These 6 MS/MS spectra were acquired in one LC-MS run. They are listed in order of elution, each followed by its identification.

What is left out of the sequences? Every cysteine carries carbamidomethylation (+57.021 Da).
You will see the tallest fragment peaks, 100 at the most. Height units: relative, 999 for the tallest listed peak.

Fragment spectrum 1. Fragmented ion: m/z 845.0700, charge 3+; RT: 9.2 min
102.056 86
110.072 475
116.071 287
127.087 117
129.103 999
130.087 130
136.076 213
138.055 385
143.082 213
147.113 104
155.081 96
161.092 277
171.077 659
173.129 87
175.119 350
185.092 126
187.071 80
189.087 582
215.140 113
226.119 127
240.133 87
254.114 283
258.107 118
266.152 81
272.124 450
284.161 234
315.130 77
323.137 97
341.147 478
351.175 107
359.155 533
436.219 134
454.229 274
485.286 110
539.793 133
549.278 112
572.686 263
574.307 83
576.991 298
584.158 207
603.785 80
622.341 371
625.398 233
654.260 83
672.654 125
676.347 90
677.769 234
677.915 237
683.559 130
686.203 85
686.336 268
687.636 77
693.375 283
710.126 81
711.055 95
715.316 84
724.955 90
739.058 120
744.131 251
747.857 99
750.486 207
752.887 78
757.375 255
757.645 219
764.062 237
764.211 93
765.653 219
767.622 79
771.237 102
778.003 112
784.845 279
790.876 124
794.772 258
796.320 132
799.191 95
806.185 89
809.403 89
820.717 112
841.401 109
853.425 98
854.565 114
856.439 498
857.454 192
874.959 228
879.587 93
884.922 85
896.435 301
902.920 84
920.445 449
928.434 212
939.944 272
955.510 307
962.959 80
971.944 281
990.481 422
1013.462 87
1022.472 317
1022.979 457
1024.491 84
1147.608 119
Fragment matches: y1 at 175.12; y4 at 549.28; y5 at 686.34; y6 at 757.38; y7 at 920.45; y9 at 1147.61; y9++ at 574.31; y14++ at 790.88; y15++ at 841.40; y16++ at 884.92; y17++ at 928.43; y18++ at 971.94; y19++ at 1022.47; b2 at 189.09; y4-CH4SO at 485.29; y5-CH4SO at 622.34; y6-CH4SO at 693.38; y7-CH4SO at 856.44; y8-CH4SO at 955.51; y15-CH4SO++ at 809.40; y17-CH4SO++ at 896.44; y18-CH4SO++ at 939.94; y18-H2O++ at 962.96; y19-H2O++ at 1013.46; b2-H2O at 171.08; b3-H2O at 272.12; b4-H2O at 359.16; a2 at 161.09; imm H at 110.07; imm Y at 136.08; y19++ isotope at 1022.98
What it could be: {"STTSLTSSSTSGSSDKVYAHQM[+15.9949]VR": 0.99}
Elemental formula: C102H169N31O42S
Precursor mass error: +4.7 ppm
Intensity explained: 43%

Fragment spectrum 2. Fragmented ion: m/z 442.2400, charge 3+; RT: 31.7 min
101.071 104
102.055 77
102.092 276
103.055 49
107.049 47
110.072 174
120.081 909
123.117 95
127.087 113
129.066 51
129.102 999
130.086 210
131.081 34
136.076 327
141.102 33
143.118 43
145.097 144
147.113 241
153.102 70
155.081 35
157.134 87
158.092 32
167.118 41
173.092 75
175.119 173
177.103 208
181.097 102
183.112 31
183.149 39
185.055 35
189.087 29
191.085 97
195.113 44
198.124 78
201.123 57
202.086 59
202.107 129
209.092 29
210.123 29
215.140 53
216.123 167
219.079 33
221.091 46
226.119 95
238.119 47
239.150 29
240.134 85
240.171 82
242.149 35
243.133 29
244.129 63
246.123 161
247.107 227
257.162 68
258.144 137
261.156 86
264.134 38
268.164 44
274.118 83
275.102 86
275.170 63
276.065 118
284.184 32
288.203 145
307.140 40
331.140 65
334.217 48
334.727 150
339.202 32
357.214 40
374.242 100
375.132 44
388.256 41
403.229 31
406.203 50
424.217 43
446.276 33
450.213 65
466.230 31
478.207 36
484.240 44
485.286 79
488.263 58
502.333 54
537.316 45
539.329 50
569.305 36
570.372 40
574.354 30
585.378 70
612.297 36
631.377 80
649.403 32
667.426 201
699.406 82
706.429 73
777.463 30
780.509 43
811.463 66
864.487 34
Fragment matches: y1 at 147.11; y2 at 261.16; y2++ at 131.08; y3 at 374.24; y4 at 502.33; y5 at 649.40; y6 at 706.43; y7 at 777.46; y8 at 864.49; b2 at 219.08; y1-H2O at 129.10; y1-NH3 at 130.09; y2-NH3 at 244.13; y3-NH3 at 357.21; y9-H2O++ at 488.26; b2-CH4SO at 155.08; b3-CH4SO at 268.16; b5-CH4SO at 484.24; b7-CH4SO at 612.30; a2 at 191.09; int(GFKL) at 446.28; imm E at 102.06; imm F at 120.08
What it could be: {"M[+15.9949]AIESAGFKLNK": 0.90}
Elemental formula: C58H97N15O18S
Precursor mass error: +9.4 ppm
Intensity explained: 35%

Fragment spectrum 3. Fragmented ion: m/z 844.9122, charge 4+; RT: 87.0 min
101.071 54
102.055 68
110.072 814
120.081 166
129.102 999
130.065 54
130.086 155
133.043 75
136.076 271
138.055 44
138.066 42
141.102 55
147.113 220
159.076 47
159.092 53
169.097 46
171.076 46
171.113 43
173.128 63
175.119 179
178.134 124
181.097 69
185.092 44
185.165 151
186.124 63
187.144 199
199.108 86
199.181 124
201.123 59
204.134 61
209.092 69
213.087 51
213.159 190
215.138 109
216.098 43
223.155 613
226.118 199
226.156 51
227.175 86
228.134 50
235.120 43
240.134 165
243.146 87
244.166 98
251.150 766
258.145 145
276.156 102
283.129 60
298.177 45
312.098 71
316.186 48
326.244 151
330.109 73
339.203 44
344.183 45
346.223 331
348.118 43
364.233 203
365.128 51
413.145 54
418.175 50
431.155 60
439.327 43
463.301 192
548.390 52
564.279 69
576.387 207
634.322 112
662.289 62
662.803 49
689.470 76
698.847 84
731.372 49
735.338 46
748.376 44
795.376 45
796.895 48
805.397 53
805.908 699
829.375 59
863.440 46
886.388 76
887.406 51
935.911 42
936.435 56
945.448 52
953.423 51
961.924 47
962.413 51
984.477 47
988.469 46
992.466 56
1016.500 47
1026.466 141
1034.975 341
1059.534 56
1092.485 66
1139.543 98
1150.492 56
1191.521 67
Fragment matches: y1 at 147.11; y2 at 276.16; y4 at 564.28; y12++ at 829.38; y13++ at 886.39; y16++ at 1034.98; y17++ at 1092.49; b2 at 251.15; b3 at 364.23; b4 at 463.30; b5 at 576.39; b6 at 689.47; y1-H2O at 129.10; y1-NH3 at 130.09; y2-H2O at 258.15; y16-NH3++ at 1026.47; b3-H2O at 346.22; a2 at 223.16; a5 at 548.39; int(PT-CO) at 171.11; int(TV-CO) at 173.13; int(PT-H2O) at 181.10; int(DP-CO) at 185.09; int(IV-CO) at 185.17; int(PT) at 199.11; int(LI-CO) at 199.18; int(TV) at 201.12; int(DP) at 213.09; int(IV) at 213.16; int(LI) at 227.18; int(IN) at 228.13; int(NK) at 243.15; int(PTV) at 298.18; int(LIV) at 326.24; int(ECK) at 418.18; int(LIVL) at 439.33; imm E at 102.06; imm H at 110.07; imm C(cam) at 133.04; imm Y at 136.08; imm W at 159.09
What it could be: {"HLIVLINKM[+15.9949]DDPTVNWSNERYEECKEK": 0.99}
Elemental formula: C146H230N40O48S2
Precursor mass error: -0.9 ppm
Intensity explained: 62%

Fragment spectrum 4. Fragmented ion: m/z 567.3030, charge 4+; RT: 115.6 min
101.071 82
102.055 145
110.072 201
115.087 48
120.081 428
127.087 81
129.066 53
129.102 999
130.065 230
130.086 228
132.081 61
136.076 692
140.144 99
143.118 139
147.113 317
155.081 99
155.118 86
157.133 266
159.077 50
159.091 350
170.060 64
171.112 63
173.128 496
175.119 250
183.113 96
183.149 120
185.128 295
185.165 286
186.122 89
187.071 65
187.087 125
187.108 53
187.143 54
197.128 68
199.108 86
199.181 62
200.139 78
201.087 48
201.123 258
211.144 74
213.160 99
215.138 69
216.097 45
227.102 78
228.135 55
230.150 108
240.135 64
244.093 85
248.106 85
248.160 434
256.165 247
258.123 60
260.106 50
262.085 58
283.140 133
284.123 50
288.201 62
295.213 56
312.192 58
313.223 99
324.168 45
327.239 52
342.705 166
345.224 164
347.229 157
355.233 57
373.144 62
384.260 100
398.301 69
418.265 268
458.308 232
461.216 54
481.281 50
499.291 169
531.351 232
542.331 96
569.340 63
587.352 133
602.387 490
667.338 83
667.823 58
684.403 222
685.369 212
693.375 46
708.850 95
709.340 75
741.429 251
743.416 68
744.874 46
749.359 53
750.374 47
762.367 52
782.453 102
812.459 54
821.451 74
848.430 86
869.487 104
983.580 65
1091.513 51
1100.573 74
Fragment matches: y1 at 147.11; y2 at 248.16; y3 at 347.23; y4 at 418.27; y5 at 531.35; y6 at 602.39; b2 at 200.14; b3 at 313.22; b4 at 384.26; b5 at 499.29; b6 at 685.37; b7 at 848.43; b9 at 1091.51; y1-H2O at 129.10; y1-NH3 at 130.09; y2-H2O at 230.15; y4-NH3++ at 201.12; b2-NH3 at 183.11; b3-H2O at 295.21; b5-H2O at 481.28; int(AIA) at 256.17; int(GGM[+15.9949]) at 262.09; int(ALAV) at 355.23; imm E at 102.06; imm Y at 136.08; imm W at 159.09
What it could be: {"KAIADWYNEKGGM[+15.9949]ALALAVTK": 0.99}
Elemental formula: C102H164N26O30S
Precursor mass error: +0.1 ppm
Intensity explained: 43%

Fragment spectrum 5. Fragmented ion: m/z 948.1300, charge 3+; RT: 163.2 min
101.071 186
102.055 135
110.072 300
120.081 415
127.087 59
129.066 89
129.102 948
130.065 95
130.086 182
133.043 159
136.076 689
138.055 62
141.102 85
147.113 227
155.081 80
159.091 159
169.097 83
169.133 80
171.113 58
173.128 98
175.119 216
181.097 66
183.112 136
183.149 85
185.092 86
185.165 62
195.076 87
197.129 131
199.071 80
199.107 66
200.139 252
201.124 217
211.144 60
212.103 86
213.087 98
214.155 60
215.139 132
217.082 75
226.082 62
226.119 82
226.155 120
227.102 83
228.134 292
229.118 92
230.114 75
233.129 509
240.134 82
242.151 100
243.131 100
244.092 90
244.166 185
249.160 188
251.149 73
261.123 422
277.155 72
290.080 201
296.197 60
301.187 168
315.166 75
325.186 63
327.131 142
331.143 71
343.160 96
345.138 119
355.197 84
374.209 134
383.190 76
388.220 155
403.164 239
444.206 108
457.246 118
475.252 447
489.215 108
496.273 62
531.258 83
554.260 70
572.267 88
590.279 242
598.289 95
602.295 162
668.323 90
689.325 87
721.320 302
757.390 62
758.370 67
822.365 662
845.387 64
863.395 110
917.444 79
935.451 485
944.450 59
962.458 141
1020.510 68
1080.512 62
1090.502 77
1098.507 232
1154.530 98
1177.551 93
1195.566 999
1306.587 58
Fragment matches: y1 at 147.11; y2 at 244.17; y3 at 301.19; y4 at 388.22; y5 at 475.25; y6 at 590.28; y7 at 721.32; y8 at 822.37; y9 at 935.45; y10 at 1098.51; y11 at 1195.57; y11++ at 598.29; b2 at 200.14; b4 at 489.22; b5 at 602.30; b6 at 689.33; b8 at 863.40; b9 at 962.46; b12 at 1306.59; y1-H2O at 129.10; y1-NH3 at 130.09; y2-H2O at 226.16; y5-H2O at 457.25; y6-H2O at 572.27; y9-H2O at 917.44; y10-H2O at 1080.51; y11-H2O at 1177.55; b2-NH3 at 183.11; b8-H2O at 845.39; b9-H2O at 944.45; b14-H2O++ at 758.37; int(GP-CO) at 127.09; int(GP) at 155.08; int(LS-CO) at 173.13; int(LP-CO) at 183.15; int(LT-H2O) at 197.13; int(TD-H2O) at 199.07; int(LS) at 201.12; int(LP) at 211.14; int(QT-H2O) at 212.10; int(LT) at 215.14; int(TD) at 217.08; int(VQ) at 228.13; int(DI) at 229.12; int(QT) at 230.11; int(PY-CO) at 233.13; int(YL-CO) at 249.16; int(PY) at 261.12; int(YL) at 277.16; int(CE) at 290.08; int(SVQ) at 315.17; int(NLP) at 325.19; int(QTD-H2O) at 327.13; int(DIN) at 343.16; int(QTD) at 345.14; int(LPY) at 374.21; int(CEL) at 403.16; int(VQTD) at 444.21; int(KCEL) at 531.26; imm Q at 101.07; imm E at 102.06; imm C(cam) at 133.04; imm Y at 136.08
What it could be: {"AKCELSSSVQTDINLPYLTMDSSGPK with an M+1 precursor": 0.90}
Elemental formula: C120H197N31O44S2
Intensity explained: 77%

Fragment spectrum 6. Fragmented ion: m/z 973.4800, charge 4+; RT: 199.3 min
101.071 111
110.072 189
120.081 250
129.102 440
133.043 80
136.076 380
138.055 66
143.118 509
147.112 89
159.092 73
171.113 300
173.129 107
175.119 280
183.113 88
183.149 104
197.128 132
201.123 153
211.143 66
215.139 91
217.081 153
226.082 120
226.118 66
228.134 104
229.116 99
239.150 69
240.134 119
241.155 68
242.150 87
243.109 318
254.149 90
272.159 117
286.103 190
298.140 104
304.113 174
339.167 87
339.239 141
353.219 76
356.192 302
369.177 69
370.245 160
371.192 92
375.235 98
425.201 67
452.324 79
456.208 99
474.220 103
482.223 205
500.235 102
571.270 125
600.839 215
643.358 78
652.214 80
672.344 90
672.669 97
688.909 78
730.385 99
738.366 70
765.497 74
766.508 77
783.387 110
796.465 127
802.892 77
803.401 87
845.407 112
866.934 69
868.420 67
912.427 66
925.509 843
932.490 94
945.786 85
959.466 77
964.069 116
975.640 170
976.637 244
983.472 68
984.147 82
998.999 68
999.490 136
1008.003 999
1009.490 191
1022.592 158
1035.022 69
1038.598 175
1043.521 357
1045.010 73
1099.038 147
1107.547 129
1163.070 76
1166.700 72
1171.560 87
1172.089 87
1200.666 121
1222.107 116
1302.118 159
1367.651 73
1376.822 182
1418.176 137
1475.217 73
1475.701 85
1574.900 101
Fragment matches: y1 at 175.12; y3 at 375.24; y10 at 1200.67; y10++ at 600.84; y12 at 1475.70; y12++ at 738.37; y13++ at 802.89; y14++ at 866.93; y16++ at 959.47; y17++ at 1008.00; y17+++ at 672.34; y18++ at 1043.52; y19++ at 1107.55; y20++ at 1171.56; y21++ at 1222.11; y22++ at 1302.12; y22+++ at 868.42; y23++ at 1367.65; y24++ at 1418.18; y24+++ at 945.79; y25+++ at 983.47; b2 at 171.11; b3 at 272.16; b5 at 474.22; y17-H2O++ at 999.00; y17-NH3++ at 999.49; y18-NH3++ at 1035.02; y19-NH3++ at 1099.04; y20-NH3++ at 1163.07; b3-H2O at 254.15; b4-H2O at 369.18; b5-H2O at 456.21; a2 at 143.12; int(APG) at 226.12; int(TDS-H2O) at 286.10; int(TDS) at 304.11; int(INQ) at 356.19; imm Q at 101.07; imm C(cam) at 133.04; y13++ isotope at 803.40
What it could be: {"AVTDSINQLITMCTQQAPGQKECDNALRELETVR with an M+1 precursor": 0.90}
Elemental formula: C159H269N49O58S3
Intensity explained: 43%

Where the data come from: Material from Homo sapiens was analysed. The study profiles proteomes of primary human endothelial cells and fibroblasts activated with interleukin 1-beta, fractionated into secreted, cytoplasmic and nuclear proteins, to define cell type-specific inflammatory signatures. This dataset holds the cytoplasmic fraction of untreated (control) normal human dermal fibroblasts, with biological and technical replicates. Conditions of this sample: material: primary fibroblasts; treatment: untreated control; extract: cytoplasmic fraction; method: LC-MS/MS data-dependent, Q Exactive, label-free. The sample was digested using trypsin. Fragmented using HCD.